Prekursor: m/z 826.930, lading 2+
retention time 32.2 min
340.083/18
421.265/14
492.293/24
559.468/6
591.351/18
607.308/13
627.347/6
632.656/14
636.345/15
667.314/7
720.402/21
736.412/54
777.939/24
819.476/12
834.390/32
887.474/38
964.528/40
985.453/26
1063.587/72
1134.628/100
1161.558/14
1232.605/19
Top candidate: IVAHAVEVPAVQS(+79.97)PR
How sure: very likely
Share of listed intensity explained: 76%
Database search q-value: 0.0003
Protein: Sororin (CDCA5, Q96FF9)
Residues: 63-77
Protein's organism: Homo sapiens
Neutral mass: 1651.845 Da
Residues the ladder does not order: I1-H4, P9-R15
Labelled peaks: 1134.628 = y_11-H3PO4, 1063.587 = y_10-H3PO4, 736.412 = y_7-H3PO4, 964.528 = y_9-H3PO4, 834.390 = y_7, 492.293 = b_5, 777.939 = p-H3PO4 2+, 720.402 = b_7, 1232.605 = y_11, 591.351 = b_6, 636.345 = y_12-H3PO4 2+, 1161.558 = y_10, 819.476 = b_8

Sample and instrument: Derived from Homo sapiens. Sample conditions: strain: MV4-11; material: acute myeloid leukaemia cell line cells; health: acute myeloid leukaemia; treatment: cytarabine; dose: 2 µM; time: 2 h; extract: phosphopeptide enrichment (TiO2). The digest was prepared with trypsin. Acquisition instrument: Q Exactive.